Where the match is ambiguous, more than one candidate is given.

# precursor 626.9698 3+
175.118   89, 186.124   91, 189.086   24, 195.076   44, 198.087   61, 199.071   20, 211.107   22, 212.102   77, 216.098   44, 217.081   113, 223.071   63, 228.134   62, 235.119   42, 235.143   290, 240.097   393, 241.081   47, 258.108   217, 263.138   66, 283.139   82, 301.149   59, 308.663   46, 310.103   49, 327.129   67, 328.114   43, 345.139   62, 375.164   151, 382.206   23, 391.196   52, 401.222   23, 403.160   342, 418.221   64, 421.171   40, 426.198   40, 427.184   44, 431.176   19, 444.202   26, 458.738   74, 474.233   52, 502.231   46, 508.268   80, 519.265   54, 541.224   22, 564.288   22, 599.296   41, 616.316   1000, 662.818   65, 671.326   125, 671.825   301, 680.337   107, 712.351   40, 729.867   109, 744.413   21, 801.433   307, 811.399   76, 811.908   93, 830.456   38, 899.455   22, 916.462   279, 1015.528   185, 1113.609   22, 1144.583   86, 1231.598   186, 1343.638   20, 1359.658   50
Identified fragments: 616.316: y5+, 240.097: b2-H2O+, 403.160: b3-H2O+, 801.433: y7+, 235.143: int. YV-CO, 916.462: y8+, 258.108: b2+, 1231.598: y11+, 1015.528: y9+, 671.326: y12-H2O++, 217.081: int. SE, 729.867: y13++, 680.337: y12++, 811.908: y14++ isotope, 186.124: int. GK, 175.118: y1+, 1144.583: y10+, 508.268: y9++, 811.399: y14++, 458.738: y8++, 327.129: int. QSE-H2O, 263.138: int. YV, 418.221: y3+, 345.139: int. QSE, 228.134: int. VQ, 198.087: int. QS-H2O, 301.149: int. DGK, 519.265: y4+, 391.196: int. QYV, 1359.658: y12+, 241.081: b2-NH3+, 308.663: y5++, 502.231: b4-H2O+, 216.098: int. QS, 599.296: y5-NH3+, 421.171: b3+, 189.086: int. SE-CO, 401.222: y7++, 744.413: y6+, 199.071: int. SE-H2O, 431.176: int. SEVD
Peptide call: EQYVQSEVDGKPTGWR
Estimated confidence: very high
PTMs: none; Formula: C82H123N23O28; Calculated monoisotopic mass: 1877.8908 Da; Precursor error: -1.7 ppm; Explained intensity: 80%; Bonds covered: 13 of 15; Protein's organism: Pseudomonas aeruginosa; Neutral mass: 1877.888 Da

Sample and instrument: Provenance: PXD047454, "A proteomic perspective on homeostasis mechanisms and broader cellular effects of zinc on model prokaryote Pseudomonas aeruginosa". Derived from Pseudomonas aeruginosa PAO1. Conditions of this sample: material: cells; medium: M9 minimal medium; time: 16 h (mid-log phase). Peptides were produced with trypsin as the protease. The mass spectrometer was Q Exactive.